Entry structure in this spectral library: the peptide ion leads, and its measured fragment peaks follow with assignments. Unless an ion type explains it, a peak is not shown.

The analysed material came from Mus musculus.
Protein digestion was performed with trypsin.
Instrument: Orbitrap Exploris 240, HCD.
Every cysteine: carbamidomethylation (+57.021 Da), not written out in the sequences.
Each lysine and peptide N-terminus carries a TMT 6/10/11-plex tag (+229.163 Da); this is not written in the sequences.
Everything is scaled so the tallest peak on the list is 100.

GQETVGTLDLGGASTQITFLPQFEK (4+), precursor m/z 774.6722
120.081(100) <F immonium>
230.170(81) <cleaved tag>
376.275(83) <y1>
439.253(13) <y5++>
505.318(23) <y2>
569.326(15) <y7++>
627.330(15) <b4-H2O>
645.341(27) <b4>
652.387(32) <y3>
676.401(19) <y9++>
744.410(34) <b5>
801.433(21) <b6>
877.498(81) <y5>
884.469(12) <b7-H2O>
885.464(13) <b7-H2O 13C>
902.478(14) <b7>
990.581(16) <y6>
1130.590(30) <b9>
1238.694(12) <y8>
Confidence: very strong